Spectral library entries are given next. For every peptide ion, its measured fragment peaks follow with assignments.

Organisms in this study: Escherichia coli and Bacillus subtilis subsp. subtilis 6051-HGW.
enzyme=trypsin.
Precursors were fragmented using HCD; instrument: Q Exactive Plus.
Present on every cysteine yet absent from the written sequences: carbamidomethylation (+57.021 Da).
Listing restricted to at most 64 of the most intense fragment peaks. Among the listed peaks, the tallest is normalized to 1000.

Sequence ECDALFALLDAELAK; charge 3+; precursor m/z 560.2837
m/z 117.125, y 35
m/z 120.081, y 646, assignment Imm-F
m/z 129.102, y 323, assignment y(1)-H2O
m/z 130.085, y 124, assignment y(1)-NH3
m/z 133.042, y 33, assignment Imm-C(cam)
m/z 136.075, y 68
m/z 147.112, y 165, assignment y(1)
m/z 157.133, y 47, assignment internal-AL-CO
m/z 159.075, y 124, assignment internal-DA-CO
m/z 175.117, y 46
m/z 185.127, y 53, assignment internal-AL
m/z 186.122, y 41
m/z 187.071, y 124, assignment internal-DA
m/z 191.117, y 34
m/z 197.127, y 30
m/z 199.179, y 175
m/z 201.086, y 42, assignment internal-AE
m/z 201.122, y 41, assignment y(2)-NH3
m/z 211.497, y 30
m/z 218.149, y 178, assignment y(2)
m/z 229.117, y 69, assignment internal-LD
m/z 243.132, y 115, assignment internal-EL
m/z 300.154, y 126, assignment internal-DAL
m/z 314.169, y 67, assignment internal-AEL
m/z 316.112, y 243, assignment internal-DAE
m/z 331.231, y 225, assignment y(3)
m/z 342.205, y 36
m/z 347.100, y 165, assignment internal-CDA
m/z 350.206, y 42
m/z 360.035, y 30
m/z 368.652, y 34
m/z 387.097, y 281, assignment b(3)-H2O
m/z 387.142, y 44
m/z 411.186, y 42
m/z 429.196, y 225, assignment internal-LDAE
m/z 458.133, y 363, assignment b(4)-H2O
m/z 460.186, y 73, assignment internal-CDAL
m/z 460.275, y 59, assignment y(4)
m/z 476.143, y 124, assignment b(4)
m/z 500.232, y 140
m/z 514.280, y 39, assignment y(5)-NH3
m/z 531.312, y 399, assignment y(5)
m/z 536.645, y 32
m/z 542.278, y 69
m/z 571.218, y 188, assignment b(5)-H2O
m/z 589.231, y 263, assignment b(5)
m/z 623.208, y 32
m/z 646.337, y 1000, assignment y(6)
m/z 660.268, y 41
m/z 699.400, y 44
m/z 718.288, y 134, assignment b(6)-H2O
m/z 736.293, y 200, assignment b(6)
m/z 759.421, y 786, assignment y(7)
m/z 789.322, y 130, assignment b(7)-H2O
m/z 807.334, y 204, assignment b(7)
m/z 872.492, y 267
m/z 943.544, y 158, assignment y(9)
ID confidence: 99%

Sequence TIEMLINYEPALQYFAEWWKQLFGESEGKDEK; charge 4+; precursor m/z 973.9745
m/z 276.155, y 69, assignment y(2)
m/z 278.113, y 195, assignment internal-NY
m/z 282.181, y 36, assignment internal-PAL
m/z 318.148, y 145
m/z 328.163, y 44
m/z 341.219, y 51, assignment internal-LIN
m/z 344.181, y 339, assignment b(3)
m/z 356.164, y 64, assignment internal-IEM-H2O
m/z 374.175, y 184, assignment internal-IEM
m/z 391.193, y 77
m/z 407.157, y 193, assignment internal-NYE
m/z 439.197, y 36, assignment internal-QYF
m/z 457.209, y 211, assignment b(4)-H2O
m/z 475.222, y 324, assignment b(4)
m/z 487.258, y 39, assignment internal-IEML
m/z 503.215, y 35
m/z 520.242, y 44, assignment internal-INYE
m/z 560.310, y 48, assignment a(5)
m/z 568.327, y 36
m/z 570.297, y 148, assignment b(5)-H2O
m/z 576.304, y 65, assignment y(5)
m/z 588.307, y 208, assignment b(5)
m/z 671.306, y 43
m/z 683.379, y 42, assignment b(6)-H2O
m/z 701.390, y 39, assignment b(6)
m/z 792.368, y 55, assignment y(7)
m/z 793.334, y 34
m/z 797.427, y 42, assignment b(7)-H2O
m/z 815.433, y 40, assignment b(7)
m/z 840.922, y 41, assignment y(14)^2
m/z 885.968, y 47
m/z 929.459, y 245, assignment y(23)^3
m/z 930.115, y 110
m/z 966.473, y 43
m/z 967.129, y 45
m/z 978.446, y 144, assignment y(9)
m/z 979.461, y 40
m/z 998.471, y 52, assignment y(16)^2
m/z 1024.118, y 39
m/z 1025.849, y 38
m/z 1033.994, y 47, assignment y(17)^2
m/z 1106.516, y 37
m/z 1107.525, y 192, assignment b(9)
m/z 1125.514, y 58, assignment y(10)
m/z 1189.047, y 143, assignment y(19)^2
m/z 1238.579, y 65, assignment y(11)
m/z 1245.077, y 45
m/z 1253.079, y 117, assignment y(20)^2
m/z 1256.101, y 64
m/z 1256.584, y 71
m/z 1309.633, y 46, assignment y(21)^2
m/z 1349.619, y 59, assignment y(12)-NH3
m/z 1385.170, y 50, assignment y(23)-NH3^2
m/z 1393.673, y 1000, assignment y(23)^2
m/z 1431.692, y 52
m/z 1449.174, y 71, assignment y(24)-H2O^2
m/z 1449.700, y 142, assignment b(23)-NH3^2
m/z 1458.195, y 180, assignment y(24)^2
m/z 1539.717, y 135, assignment y(25)^2
m/z 1596.767, y 62, assignment y(26)^2
m/z 1597.251, y 178
m/z 1597.699, y 91
m/z 1767.140, y 39
m/z 2197.375, y 41
ID confidence: 99%

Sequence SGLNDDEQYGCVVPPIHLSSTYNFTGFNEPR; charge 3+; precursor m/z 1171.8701
m/z 258.145, y 15, assignment b(3)
m/z 272.171, y 117, assignment y(2)
m/z 308.196, y 12, assignment internal-PPI
m/z 317.129, y 11, assignment internal-GCV
m/z 445.257, y 44, assignment internal-PPIH
m/z 487.216, y 11, assignment b(5)
m/z 558.341, y 34, assignment internal-PPIHL
m/z 602.237, y 12, assignment b(6)
m/z 645.374, y 11, assignment internal-PPIHLS
m/z 713.271, y 11, assignment b(7)-H2O
m/z 719.349, y 35, assignment y(6)
m/z 731.281, y 28, assignment b(7)
m/z 820.392, y 46, assignment y(7)
m/z 824.307, y 12
m/z 841.331, y 14, assignment b(8)-H2O
m/z 842.316, y 14, assignment b(8)-NH3
m/z 859.349, y 35, assignment b(8)
m/z 885.410, y 16, assignment y(15)^2
m/z 967.463, y 34, assignment y(8)
m/z 981.972, y 12, assignment y(17)-NH3^2
m/z 990.966, y 21
m/z 996.507, y 12
m/z 1004.398, y 14, assignment b(9)-H2O
m/z 1005.380, y 11, assignment b(9)-NH3
m/z 1022.408, y 36, assignment b(9)
m/z 1030.003, y 52, assignment y(18)-H2O^2
m/z 1030.988, y 16
m/z 1038.522, y 11
m/z 1039.010, y 1000, assignment y(18)^2
m/z 1081.510, y 46, assignment y(9)
m/z 1088.542, y 74, assignment y(19)^2
m/z 1138.559, y 11
m/z 1218.110, y 13, assignment y(21)^2
m/z 1218.603, y 30, assignment y(21)^2 13C
m/z 1244.571, y 43, assignment y(10)
m/z 1246.609, y 116, assignment y(22)^2
m/z 1247.091, y 91
m/z 1328.128, y 43, assignment y(23)^2
m/z 1328.628, y 93, assignment y(23)^2 13C
m/z 1338.515, y 26, assignment b(12)
m/z 1345.626, y 28, assignment y(11)
m/z 1346.601, y 15
m/z 1383.651, y 14, assignment y(24)-NH3^2
m/z 1384.154, y 35, assignment y(24)-NH3^2 13C
m/z 1392.167, y 30, assignment y(24)^2
m/z 1392.647, y 11
m/z 1419.581, y 13, assignment b(13)-H2O
m/z 1420.563, y 33, assignment b(13)-NH3
m/z 1432.640, y 19, assignment y(12)
m/z 1437.586, y 61, assignment b(13)
m/z 1447.679, y 12, assignment y(25)-H2O^2
m/z 1456.672, y 15, assignment y(25)^2
m/z 1457.185, y 31, assignment y(25)^2 13C
m/z 1514.706, y 33
m/z 1519.684, y 108, assignment y(13)
m/z 1571.703, y 13, assignment y(27)^2
m/z 1632.780, y 51, assignment y(14)
m/z 1633.759, y 36
m/z 1769.820, y 33, assignment y(15)
m/z 1805.841, y 31
m/z 1979.945, y 16, assignment y(17)
m/z 2077.021, y 102, assignment y(18)
m/z 2773.488, y 10
m/z 2990.391, y 12
ID confidence: 99%

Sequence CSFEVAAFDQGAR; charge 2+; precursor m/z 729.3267
m/z 103.832, y 26
m/z 108.941, y 20
m/z 111.056, y 30
m/z 120.081, y 252, assignment Imm-F
m/z 121.375, y 19
m/z 129.066, y 34, assignment internal-GA
m/z 129.102, y 33
m/z 133.043, y 86, assignment a(1)
m/z 147.113, y 28
m/z 157.061, y 117
m/z 175.053, y 26
m/z 175.119, y 51, assignment y(1)
m/z 188.546, y 23
m/z 219.113, y 30, assignment internal-AF
m/z 220.075, y 192, assignment a(2)
m/z 230.059, y 51, assignment b(2)-H2O
m/z 235.107, y 33, assignment internal-SF
m/z 248.070, y 236, assignment b(2)
m/z 277.118, y 217, assignment internal-FE
m/z 303.178, y 35, assignment y(3)
m/z 324.224, y 31
m/z 346.140, y 30, assignment internal-SFE-H2O
m/z 364.151, y 104, assignment internal-SFE
m/z 376.187, y 54, assignment internal-FEV
m/z 377.128, y 253, assignment b(3)-H2O
m/z 395.138, y 224, assignment b(3)
m/z 414.211, y 37, assignment y(4)-NH3
m/z 431.236, y 259, assignment y(4)
m/z 433.170, y 31
m/z 461.850, y 24
m/z 463.220, y 36, assignment internal-SFEV
m/z 496.187, y 54, assignment a(4)
m/z 507.155, y 34
m/z 524.179, y 267, assignment b(4)
m/z 546.262, y 102, assignment y(5)
m/z 608.584, y 24
m/z 623.250, y 51, assignment b(5)
m/z 670.247, y 25
m/z 693.332, y 247, assignment y(6)
m/z 720.309, y 37
m/z 720.631, y 26
m/z 764.366, y 495, assignment y(7)
m/z 835.405, y 1000, assignment y(8)
m/z 856.486, y 115
m/z 904.038, y 25
m/z 934.473, y 548, assignment y(9)
m/z 1045.494, y 55
m/z 1063.516, y 293, assignment y(10)
m/z 1210.601, y 259
m/z 1297.628, y 34, assignment y(12)
ID confidence: 99%

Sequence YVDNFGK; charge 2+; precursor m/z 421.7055
m/z 60.045, y 40
m/z 70.066, y 65
m/z 72.081, y 407, assignment Imm-V
m/z 74.061, y 13
m/z 84.045, y 25
m/z 84.081, y 99, assignment Imm-K-NH3
m/z 86.097, y 359
m/z 87.056, y 12, assignment Imm-N
m/z 91.055, y 14
m/z 96.774, y 46
m/z 96.781, y 16
m/z 101.109, y 10, assignment Imm-K
m/z 102.055, y 20
m/z 117.067, y 14
m/z 119.049, y 38
m/z 120.081, y 18, assignment Imm-F
m/z 129.102, y 118, assignment y(1)-H2O
m/z 130.087, y 17, assignment y(1)-NH3
m/z 131.081, y 12
m/z 136.076, y 1000, assignment Imm-Y
m/z 147.045, y 16
m/z 147.113, y 54, assignment y(1)
m/z 159.076, y 11
m/z 175.119, y 56
m/z 185.165, y 213
m/z 187.072, y 60
m/z 204.134, y 123, assignment y(2)
m/z 213.161, y 43
m/z 214.155, y 10
m/z 229.114, y 13
m/z 230.078, y 65, assignment internal-DN
m/z 235.144, y 474, assignment a(2)
m/z 251.100, y 15
m/z 258.108, y 14
m/z 262.669, y 16
m/z 263.139, y 14, assignment b(2)
m/z 271.684, y 18
m/z 274.669, y 11
m/z 275.171, y 44
m/z 279.097, y 12
m/z 321.154, y 11
m/z 328.229, y 20
m/z 331.211, y 16
m/z 342.232, y 13
m/z 351.201, y 83, assignment y(3)
m/z 356.736, y 43
m/z 374.241, y 16
m/z 399.194, y 13
m/z 412.254, y 16
m/z 413.221, y 42
m/z 448.220, y 16, assignment y(4)-NH3
m/z 465.245, y 43, assignment y(4)
m/z 516.311, y 14
m/z 542.364, y 60
m/z 580.271, y 171, assignment y(5)
m/z 631.339, y 39
ID confidence: 99%